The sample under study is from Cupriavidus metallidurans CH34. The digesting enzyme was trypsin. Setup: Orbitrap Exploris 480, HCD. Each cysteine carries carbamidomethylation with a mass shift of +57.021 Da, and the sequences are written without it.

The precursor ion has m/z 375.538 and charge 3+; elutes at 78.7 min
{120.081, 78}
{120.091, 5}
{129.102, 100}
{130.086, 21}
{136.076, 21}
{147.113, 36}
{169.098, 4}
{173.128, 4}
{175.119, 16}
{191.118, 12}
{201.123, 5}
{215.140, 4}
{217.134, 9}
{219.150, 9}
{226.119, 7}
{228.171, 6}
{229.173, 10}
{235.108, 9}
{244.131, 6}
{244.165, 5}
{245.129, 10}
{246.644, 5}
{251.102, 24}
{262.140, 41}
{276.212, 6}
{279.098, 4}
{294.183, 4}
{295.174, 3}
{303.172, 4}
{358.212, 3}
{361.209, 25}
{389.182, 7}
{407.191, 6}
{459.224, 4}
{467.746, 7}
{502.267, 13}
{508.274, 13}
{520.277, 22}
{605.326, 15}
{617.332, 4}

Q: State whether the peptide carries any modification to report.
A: No, none.

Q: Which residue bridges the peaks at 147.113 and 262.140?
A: Between the peaks lies a gap of 115.027, matching aspartate (D), for which the residue mass is 115.027.

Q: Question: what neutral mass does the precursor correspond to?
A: Computed: 1123.592 Da. Method: (m/z − 1.00728) × 3.

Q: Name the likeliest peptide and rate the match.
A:
1) DYKLPFVDK (prob. 99%)

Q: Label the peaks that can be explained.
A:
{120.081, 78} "imm F"
{120.091, 5} "unknown"
{129.102, 100} "y1-H2O"
{130.086, 21} "y1-NH3"
{136.076, 21} "imm Y"
{147.113, 36} "y1"
{169.098, 4} "unknown"
{173.128, 4} "unknown"
{175.119, 16} "unknown"
{191.118, 12} "unknown"
{201.123, 5} "unknown"
{215.140, 4} "unknown"
{217.134, 9} "internal-PF-CO"
{219.150, 9} "unknown"
{226.119, 7} "unknown"
{228.171, 6} "unknown"
{229.173, 10} "unknown"
{235.108, 9} "unknown"
{244.131, 6} "y2-H2O"
{244.165, 5} "unknown"
{245.129, 10} "internal-PF"
{246.644, 5} "unknown"
{251.102, 24} "a2"
{262.140, 41} "y2"
{276.212, 6} "unknown"
{279.098, 4} "b2"
{294.183, 4} "unknown"
{295.174, 3} "unknown"
{303.172, 4} "y5 2+"
{358.212, 3} "internal-LPF"
{361.209, 25} "y3"
{389.182, 7} "b3-H2O"
{407.191, 6} "b3"
{459.224, 4} "internal-PFVD"
{467.746, 7} "unknown"
{502.267, 13} "b4-H2O"
{508.274, 13} "y4"
{520.277, 22} "b4"
{605.326, 15} "y5"
{617.332, 4} "b5"

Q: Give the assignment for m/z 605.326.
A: m/z 605.326 is y5: the last 5 residues (PFVDK), charge 1+.